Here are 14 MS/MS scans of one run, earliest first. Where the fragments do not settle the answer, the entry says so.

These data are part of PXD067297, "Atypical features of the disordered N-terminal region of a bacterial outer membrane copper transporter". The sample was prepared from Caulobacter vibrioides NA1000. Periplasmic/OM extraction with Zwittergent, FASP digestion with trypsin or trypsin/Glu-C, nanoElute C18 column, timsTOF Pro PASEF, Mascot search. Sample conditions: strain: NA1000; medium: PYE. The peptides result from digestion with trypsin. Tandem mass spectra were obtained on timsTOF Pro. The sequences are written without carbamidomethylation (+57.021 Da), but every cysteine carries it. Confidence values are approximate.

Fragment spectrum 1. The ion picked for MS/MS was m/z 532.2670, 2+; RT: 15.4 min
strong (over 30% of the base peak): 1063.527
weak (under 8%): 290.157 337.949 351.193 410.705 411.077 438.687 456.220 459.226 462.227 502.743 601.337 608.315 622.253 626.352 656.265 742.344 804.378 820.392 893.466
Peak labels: 608.32: y6; 820.39: y8 +PD; 410.71: y8^2; 456.22: b4; 742.34: b8; 1063.53: parent
Hits:
1. SRPDSGAAFR - 80%

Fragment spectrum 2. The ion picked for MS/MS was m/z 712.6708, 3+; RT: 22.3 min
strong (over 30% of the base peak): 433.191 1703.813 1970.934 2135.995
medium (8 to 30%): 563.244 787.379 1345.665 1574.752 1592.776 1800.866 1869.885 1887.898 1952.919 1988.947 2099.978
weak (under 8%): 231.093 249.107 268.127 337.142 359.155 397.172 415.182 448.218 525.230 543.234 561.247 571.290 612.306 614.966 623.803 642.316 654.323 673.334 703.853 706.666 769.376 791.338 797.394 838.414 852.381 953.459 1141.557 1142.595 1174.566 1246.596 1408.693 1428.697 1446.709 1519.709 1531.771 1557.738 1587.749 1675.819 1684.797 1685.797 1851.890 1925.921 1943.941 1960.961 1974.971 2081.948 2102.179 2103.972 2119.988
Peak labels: 249.11: y2 +TE; 433.19: y4 +PS; 561.25: y5 +Q; 791.34: y7 +TE; 787.38: y14^2; 448.22: b4; 563.24: b5 +D; 1246.60: b11; 623.80: b11^2; 1345.67: b12 +V; 673.33: b12^2; 1446.71: b13 +T; 1703.81: b15 +EQ; 1800.87: b16 +P; 1887.90: b17 +S; 1988.95: b18 +T; 231.09: y2-H2O; 415.18: y4-H2O; 543.23: y5-H2O; 1428.70: b13-H2O; 1557.74: b14-H2O; 1685.80: b15-H2O; 1869.89: b17-H2O; 1970.93: b18-H2O; 1675.82: a15; 706.67: parent-H2O^3; 2136.00: parent; 359.16: int. TEQ
Hits:
1. GDKFDPHLHQAVTEQPSTE - 99%
Error: -0.7 ppm
Organism: Caulobacter vibrioides
Order not fixed by the main ion series: G1-F4, P6-A11

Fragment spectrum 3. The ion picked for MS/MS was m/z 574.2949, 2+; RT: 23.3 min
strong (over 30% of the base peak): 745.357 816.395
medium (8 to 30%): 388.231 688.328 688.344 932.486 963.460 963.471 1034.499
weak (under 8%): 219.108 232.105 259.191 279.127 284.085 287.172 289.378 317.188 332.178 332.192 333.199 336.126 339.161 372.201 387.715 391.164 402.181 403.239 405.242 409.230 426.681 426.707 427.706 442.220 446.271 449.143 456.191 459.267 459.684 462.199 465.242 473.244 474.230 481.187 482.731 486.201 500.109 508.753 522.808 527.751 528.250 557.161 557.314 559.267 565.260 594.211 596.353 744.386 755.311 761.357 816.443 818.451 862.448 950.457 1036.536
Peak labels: 317.19: y3 +AAR; 388.23: y4 +A; 459.27: y5 +A; 688.34: y7 +DN; 745.36: y8 +G; 816.40: y9 +A; 963.46: y10 +F; 1034.50: y11 +A; 332.19: b3 +IAF; 403.24: b4 +A; 508.75: y11-H2O^2
Hits:
1. IAFAGDNAAAAR - 99%
Error: -2.5 ppm
Organism: Caulobacter vibrioides
Order not fixed by the main ion series: D6-N7, A10-R12

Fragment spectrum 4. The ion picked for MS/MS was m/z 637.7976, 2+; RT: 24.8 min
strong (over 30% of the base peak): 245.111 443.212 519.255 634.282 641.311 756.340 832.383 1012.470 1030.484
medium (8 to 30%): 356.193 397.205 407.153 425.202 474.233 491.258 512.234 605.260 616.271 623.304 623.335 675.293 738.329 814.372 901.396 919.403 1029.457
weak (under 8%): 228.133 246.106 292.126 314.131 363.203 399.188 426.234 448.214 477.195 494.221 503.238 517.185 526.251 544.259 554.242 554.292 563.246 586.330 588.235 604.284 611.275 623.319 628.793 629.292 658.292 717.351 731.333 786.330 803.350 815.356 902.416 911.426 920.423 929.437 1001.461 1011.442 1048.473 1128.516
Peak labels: 245.11: y2 +PE; 443.21: y4 +PT; 544.26: y5 +T; 641.31: y6 +P; 756.34: y7 +D; 919.40: y8 +Y; 228.13: b3 +AGV; 356.19: b4 +Q; 519.26: b5 +Y; 634.28: b6 +D; 731.33: b7 +P; 832.38: b8 +T; 929.44: b9 +P; 1030.48: b10 +T; 425.20: y4-H2O; 526.25: y5-H2O; 623.30: y6-H2O; 738.33: y7-H2O; 901.40: y8-H2O; 1029.46: y9-H2O; 1128.52: y10-H2O; 616.27: b6-H2O; 814.37: b8-H2O; 815.36: b8-NH3; 911.43: b9-H2O; 1012.47: b10-H2O; 491.26: a5; 628.79: parent-H2O^2; 629.29: parent-NH3^2; 397.21: int. PTPT; 407.15: int. QYD; 477.20: int. YDPT
Hits:
1. AGVQYDPTPTPE - 99%
Error: -1.6 ppm
Organism: Caulobacter vibrioides
Order not fixed by the main ion series: A1-V3, P11-E12

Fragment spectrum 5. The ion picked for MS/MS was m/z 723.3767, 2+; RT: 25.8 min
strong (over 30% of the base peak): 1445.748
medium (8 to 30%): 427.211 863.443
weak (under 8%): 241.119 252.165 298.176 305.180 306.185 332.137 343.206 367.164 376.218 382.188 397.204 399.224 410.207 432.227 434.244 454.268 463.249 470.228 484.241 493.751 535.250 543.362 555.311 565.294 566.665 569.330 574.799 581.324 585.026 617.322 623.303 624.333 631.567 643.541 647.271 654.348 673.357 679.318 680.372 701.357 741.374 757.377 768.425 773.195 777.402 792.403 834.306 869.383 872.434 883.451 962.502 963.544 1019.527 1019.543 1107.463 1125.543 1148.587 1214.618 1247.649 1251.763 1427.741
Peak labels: 305.18: y3 +SAK; 376.22: y4 +A; 463.25: y5 +S; 679.32: y7 +DT; 792.40: y8 +L; 863.44: y9 +A; 432.23: y9^2; 962.50: y10 +V; 1019.54: y11 +G; 1148.59: y12 +Q(deam); 574.80: y12^2; 1247.65: y13 +V; 624.33: y13^2; 298.18: b3 +TPV; 427.21: b4 +Q(deam); 484.24: b5 +G; 654.35: b7 +VA; 565.29: b6-H2O; 399.22: a4; 1445.75: parent
Hits:
1. TPVQ(deam)GVALDTSASAK - 99%
Error: -1.4 ppm
Organism: Caulobacter vibrioides
Order not fixed by the main ion series: T1-P2, D9-T10, S13-K15

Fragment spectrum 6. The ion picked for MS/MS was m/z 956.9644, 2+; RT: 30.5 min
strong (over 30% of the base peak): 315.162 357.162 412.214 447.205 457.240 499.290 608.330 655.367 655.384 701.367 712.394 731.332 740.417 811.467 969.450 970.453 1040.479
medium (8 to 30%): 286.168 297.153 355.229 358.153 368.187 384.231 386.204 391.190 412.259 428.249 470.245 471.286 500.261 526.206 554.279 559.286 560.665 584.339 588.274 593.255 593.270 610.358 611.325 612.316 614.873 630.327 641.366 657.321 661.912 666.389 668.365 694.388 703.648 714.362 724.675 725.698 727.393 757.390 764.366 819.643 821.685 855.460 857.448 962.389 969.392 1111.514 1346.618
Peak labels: 391.19: y3 +DEK; 593.26: y5 +AM; 969.45: y9; 1040.48: y10 +A; 1111.51: y11 +A; 764.37: y15^2; 315.16: b4; 386.20: b5 +A; 499.29: b6 +L; 701.37: b8 +AM; 297.15: b4-H2O; 368.19: b5-H2O; 970.45: y9+i
Hits:
1. AAATALAMTAAPAAHAMDEK - 70%

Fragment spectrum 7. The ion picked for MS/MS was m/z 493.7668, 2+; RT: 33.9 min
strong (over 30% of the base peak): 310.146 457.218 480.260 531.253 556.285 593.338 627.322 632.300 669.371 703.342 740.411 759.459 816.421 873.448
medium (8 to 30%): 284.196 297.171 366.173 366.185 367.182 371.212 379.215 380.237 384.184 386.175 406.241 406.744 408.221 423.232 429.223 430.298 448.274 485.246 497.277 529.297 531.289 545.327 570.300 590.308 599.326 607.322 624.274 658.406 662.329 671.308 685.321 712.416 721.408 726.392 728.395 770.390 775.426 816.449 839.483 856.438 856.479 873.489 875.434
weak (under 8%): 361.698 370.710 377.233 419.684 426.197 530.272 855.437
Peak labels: 531.25: y4; 632.30: y5 +T; 703.34: y6 +A; 816.42: y7 +I; 873.45: y8 +G; 284.20: b3 +LGI; 593.34: b6 +ATH; 297.17: b6^2; 740.41: b7 +F; 370.71: b7^2; 839.48: b8 +V; 685.32: y6-H2O; 855.44: y8-H2O; 361.70: b7-H2O^2; 712.42: a7; 485.25: parent-NH3^2; 423.23: int. IATH; 457.22: int. ATHF
Hits:
1. LGIATHFVE - 99%
Error: -4.3 ppm
Organism: Caulobacter vibrioides
Order not fixed by the main ion series: none

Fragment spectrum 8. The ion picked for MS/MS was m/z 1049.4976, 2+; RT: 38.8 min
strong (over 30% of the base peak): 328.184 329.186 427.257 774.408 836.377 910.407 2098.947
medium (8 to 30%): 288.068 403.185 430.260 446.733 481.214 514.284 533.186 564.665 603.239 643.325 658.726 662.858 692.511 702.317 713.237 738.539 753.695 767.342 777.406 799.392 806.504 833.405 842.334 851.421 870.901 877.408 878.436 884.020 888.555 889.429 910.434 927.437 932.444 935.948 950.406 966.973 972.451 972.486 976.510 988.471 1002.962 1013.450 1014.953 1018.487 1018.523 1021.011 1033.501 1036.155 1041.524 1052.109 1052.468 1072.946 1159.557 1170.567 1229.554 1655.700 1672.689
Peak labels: 603.24: y5; 910.41: y8 +GLH; 836.38: y15^2; 328.18: b3 +DLV; 427.26: b4 +V; 514.28: b5 +S; 774.41: b7 +M(ox)L; 927.44: b17^2; 877.41: y16-NH3^2; 643.33: b6-H2O; 1170.57: b11-H2O; 966.97: b18-H2O^2
Hits:
1. DLVVSM(ox)LNQATGLHCPTPE - 50%

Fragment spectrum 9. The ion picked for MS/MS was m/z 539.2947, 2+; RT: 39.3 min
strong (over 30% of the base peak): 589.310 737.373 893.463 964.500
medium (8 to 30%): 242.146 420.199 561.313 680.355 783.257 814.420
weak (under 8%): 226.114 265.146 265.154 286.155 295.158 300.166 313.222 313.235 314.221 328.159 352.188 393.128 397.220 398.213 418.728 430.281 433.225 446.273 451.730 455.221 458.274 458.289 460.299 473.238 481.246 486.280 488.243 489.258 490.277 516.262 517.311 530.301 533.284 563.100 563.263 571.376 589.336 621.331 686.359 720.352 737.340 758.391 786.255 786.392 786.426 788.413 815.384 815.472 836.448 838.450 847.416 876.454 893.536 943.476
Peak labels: 420.20: y3 +NMR; 533.28: y4 +I; 680.36: y5 +F; 737.37: y6 +G; 836.45: y7 +V; 418.73: y7^2; 893.46: y8 +G; 964.50: y9 +A; 242.15: b3 +IAG; 516.26: y4-NH3; 720.35: y6-NH3; 876.45: y8-NH3; 530.30: parent-H2O^2
Hits:
1. IAGVGFINMR - 99%
Error: -4.9 ppm
Organism: Caulobacter vibrioides
Order not fixed by the main ion series: N8-R10

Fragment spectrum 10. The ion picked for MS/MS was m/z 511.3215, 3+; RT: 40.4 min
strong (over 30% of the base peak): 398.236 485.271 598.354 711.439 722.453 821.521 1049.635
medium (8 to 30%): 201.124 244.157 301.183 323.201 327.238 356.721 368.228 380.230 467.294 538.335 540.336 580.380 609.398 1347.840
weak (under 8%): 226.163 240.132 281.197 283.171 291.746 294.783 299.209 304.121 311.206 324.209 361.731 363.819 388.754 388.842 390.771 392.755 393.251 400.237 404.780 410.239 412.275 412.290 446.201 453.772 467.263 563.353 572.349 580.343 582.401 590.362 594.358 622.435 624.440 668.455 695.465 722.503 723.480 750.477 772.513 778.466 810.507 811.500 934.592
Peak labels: 301.18: y3 +GPK; 398.24: y4 +P; 485.27: y5 +S; 598.35: y6 +L; 711.44: y7 +L; 810.51: y8 +V; 1049.64: y11 +PAA; 1347.84: y14 +GLK; 580.38: b6; 722.45: b8 +AA; 361.73: b8^2; 821.52: b9 +V; 380.23: y4-H2O; 467.26: y5-H2O; 580.34: y6-H2O; 563.35: b6-NH3; 201.12: int. LS; 240.13: int. PAA; 299.21: int. GLK; 368.23: int. KPAA; 412.29: int. LGLK
Hits:
1. ALGLKPAAVLLSPGPK - 99%
Error: -4.6 ppm
Organism: Caulobacter vibrioides
Order not fixed by the main ion series: A1-L2, G3-K5, G14-K16

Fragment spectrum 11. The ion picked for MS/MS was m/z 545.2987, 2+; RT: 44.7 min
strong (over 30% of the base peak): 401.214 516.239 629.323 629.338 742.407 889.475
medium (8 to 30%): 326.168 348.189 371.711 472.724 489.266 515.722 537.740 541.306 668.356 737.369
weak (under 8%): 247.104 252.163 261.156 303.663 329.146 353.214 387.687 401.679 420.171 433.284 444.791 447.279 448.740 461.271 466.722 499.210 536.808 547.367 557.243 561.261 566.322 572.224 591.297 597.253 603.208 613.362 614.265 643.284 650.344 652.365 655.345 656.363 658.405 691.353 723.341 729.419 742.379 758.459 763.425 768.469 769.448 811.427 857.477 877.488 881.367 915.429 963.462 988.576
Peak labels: 401.21: y3 +PER; 516.24: y4 +D; 629.32: y5 +I; 742.41: y6 +L; 371.71: y6^2; 889.48: y7 +F; 348.19: b3 +SLF; 461.27: b4 +L; 499.21: y4-NH3; 326.17: int. IDP; 489.27: int. FLID
Hits:
1. SLFLIDPER - 99%
Error: -3.5 ppm
Organism: Caulobacter vibrioides
Order not fixed by the main ion series: S1-L2, P7-R9

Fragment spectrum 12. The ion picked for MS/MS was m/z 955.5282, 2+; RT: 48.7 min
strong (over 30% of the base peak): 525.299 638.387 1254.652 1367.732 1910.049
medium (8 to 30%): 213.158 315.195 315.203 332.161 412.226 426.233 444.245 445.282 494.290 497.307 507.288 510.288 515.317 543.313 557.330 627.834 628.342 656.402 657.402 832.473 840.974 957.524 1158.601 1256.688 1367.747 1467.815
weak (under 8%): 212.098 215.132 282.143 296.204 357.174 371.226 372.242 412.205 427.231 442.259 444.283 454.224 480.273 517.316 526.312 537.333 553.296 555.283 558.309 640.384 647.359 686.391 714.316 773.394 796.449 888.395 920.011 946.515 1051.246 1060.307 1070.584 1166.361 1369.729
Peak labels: 558.31: y4; 773.39: y6 +SQ; 1254.65: y11; 627.83: y11^2; 1367.75: y12 +L; 840.97: y15^2 +LTV; 920.01: y17^2 +TG; 444.25: b5; 543.31: b6 +V; 656.40: b7 +L; 832.47: y15-NH3^2; 426.23: b5-H2O; 525.30: b6-H2O; 638.39: b7-H2O; 515.32: a6; 946.52: parent-H2O^2; 1910.05: parent; 371.23: int. GLTV
Hits:
1. ATGLTVLPGVIDSQVHFR - 90%
Error: -0.2 ppm
Organism: Caulobacter vibrioides
Order not fixed by the main ion series: T2-G3, L4-T5, P8-D12, S13-Q14, V15-R18

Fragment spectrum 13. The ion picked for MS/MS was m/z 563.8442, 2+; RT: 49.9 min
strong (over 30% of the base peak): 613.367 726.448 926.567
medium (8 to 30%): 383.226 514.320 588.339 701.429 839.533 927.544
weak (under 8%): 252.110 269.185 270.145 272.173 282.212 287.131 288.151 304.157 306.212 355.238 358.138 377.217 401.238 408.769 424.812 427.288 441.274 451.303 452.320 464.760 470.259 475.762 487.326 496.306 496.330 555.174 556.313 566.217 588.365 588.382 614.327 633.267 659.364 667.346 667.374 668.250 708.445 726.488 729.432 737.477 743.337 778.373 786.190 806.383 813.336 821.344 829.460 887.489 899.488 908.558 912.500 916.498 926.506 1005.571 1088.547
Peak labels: 304.16: y2 +ER; 613.37: y5 +PLV; 726.45: y6 +L; 839.53: y7 +I; 926.57: y8 +S; 288.15: b3 +SLS; 401.24: b4 +I; 514.32: b5 +L; 287.13: y2-NH3; 708.45: y6-H2O; 908.56: y8-H2O; 270.15: b3-H2O; 383.23: b4-H2O; 496.31: b5-H2O; 427.29: int. LSIL
Hits:
1. SLSILPLVER - 99%
Error: -1.7 ppm
Organism: Caulobacter vibrioides
Order not fixed by the main ion series: S1-L2, P6-V8, E9-R10

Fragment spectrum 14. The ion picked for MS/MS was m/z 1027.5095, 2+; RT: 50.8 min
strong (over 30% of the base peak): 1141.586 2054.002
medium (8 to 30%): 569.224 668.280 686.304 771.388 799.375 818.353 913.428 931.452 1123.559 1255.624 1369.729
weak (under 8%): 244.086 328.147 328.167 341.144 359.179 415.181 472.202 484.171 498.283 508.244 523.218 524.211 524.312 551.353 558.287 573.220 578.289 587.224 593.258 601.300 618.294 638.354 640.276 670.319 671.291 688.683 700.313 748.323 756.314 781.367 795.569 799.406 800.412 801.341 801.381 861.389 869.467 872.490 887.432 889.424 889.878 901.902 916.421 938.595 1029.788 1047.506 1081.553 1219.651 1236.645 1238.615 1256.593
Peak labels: 618.29: y5; 818.35: y7 +AE; 931.45: y8 +I; 1141.59: y10 +PL; 1255.62: y11 +N; 472.20: b5; 587.22: b6 +D; 686.30: b7 +V; 799.38: b8 +I; 913.43: b9 +N; 1123.56: b11 +PL; 1236.65: b12 +I; 801.34: y7-NH3; 1238.62: y11-NH3; 569.22: b6-H2O; 668.28: b7-H2O; 781.37: b8-H2O; 771.39: a8; 2054.00: parent; 415.18: int. DALD
Hits:
1. GDALDDVINPLIAEDQAER - 90%
Error: +3.9 ppm
Organism: Caulobacter vibrioides
Order not fixed by the main ion series: G1-D5, P10-L11, A13-E14, D15-R19